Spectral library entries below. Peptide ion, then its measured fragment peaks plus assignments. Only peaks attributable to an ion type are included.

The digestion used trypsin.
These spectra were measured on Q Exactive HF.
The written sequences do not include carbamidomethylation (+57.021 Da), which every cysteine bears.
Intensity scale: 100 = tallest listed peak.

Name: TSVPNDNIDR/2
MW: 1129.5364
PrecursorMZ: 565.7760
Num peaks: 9
161.092 44 a2
171.076 53 b2-H2O
175.119 89 y1
189.087 53 b2
212.103 15 internal PN
270.145 16 b3-H2O
517.273 45 y4
746.342 22 y6
843.395 100 y7
Estimated confidence: secure, 99%